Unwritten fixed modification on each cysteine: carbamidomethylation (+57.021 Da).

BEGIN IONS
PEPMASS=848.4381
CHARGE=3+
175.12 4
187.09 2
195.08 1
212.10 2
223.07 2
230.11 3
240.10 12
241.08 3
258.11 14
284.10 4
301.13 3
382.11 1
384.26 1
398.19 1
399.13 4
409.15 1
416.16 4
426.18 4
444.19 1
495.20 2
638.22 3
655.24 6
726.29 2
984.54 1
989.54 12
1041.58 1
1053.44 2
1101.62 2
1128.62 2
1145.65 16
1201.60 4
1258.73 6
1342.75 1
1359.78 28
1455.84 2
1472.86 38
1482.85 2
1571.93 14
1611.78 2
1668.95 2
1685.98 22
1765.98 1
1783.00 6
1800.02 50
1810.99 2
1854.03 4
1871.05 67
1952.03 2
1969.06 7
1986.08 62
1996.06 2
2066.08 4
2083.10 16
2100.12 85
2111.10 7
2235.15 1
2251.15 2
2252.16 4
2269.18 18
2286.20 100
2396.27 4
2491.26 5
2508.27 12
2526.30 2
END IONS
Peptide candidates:
- EQWNDANNVLTLRPGVVIGYER (0.50)
- EQWNDANNVLTIRPGVVIGYER (0.50)
These differ only by I and L, which have the same mass.
Peaks accounted for under the best match:
| m/z | ion |
|---|---|
| 175.12 | y1 |
| 230.11 | a2 |
| 240.10 | b2-18 |
| 241.08 | b2-17 |
| 258.11 | b2 |
| 301.13 | int WN |
| 416.16 | int WND |
| 426.18 | b3-18 |
| 444.19 | b3 |
| 655.24 | b5-18 |
| 726.29 | b6-18 |
| 984.54 | y18-18^2+ |
| 989.54 | y9 |
| 1053.44 | b9-18 |
| 1128.62 | y10-17 |
| 1145.65 | y10 |
| 1258.73 | y11 |
| 1342.75 | y12-17 |
| 1359.78 | y12 |
| 1455.84 | y13-17 |
| 1472.86 | y13 |
| 1571.93 | y14 |
| 1668.95 | y15-17 |
| 1685.98 | y15 |
| 1783.00 | y16-17 |
| 1800.02 | y16 |
| 1854.03 | y17-17 |
| 1871.05 | y17 |
| 1969.06 | y18-17 |
| 1986.08 | y18 |
| 2083.10 | y19-17 |
| 2100.12 | y19 |
| 2269.18 | y20-17 |
| 2286.20 | y20 |
| 2396.27 | y21-18 |

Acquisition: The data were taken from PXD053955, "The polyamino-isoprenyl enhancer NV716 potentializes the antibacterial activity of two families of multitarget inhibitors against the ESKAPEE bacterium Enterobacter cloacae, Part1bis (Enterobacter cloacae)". Sample from Enterobacter cloacae. Digest: trypsin. Mass spectrometer: Q Exactive Plus. These are deconvoluted peaks, so an ion of higher charge, the precursor included, can appear at its 1+ m/z.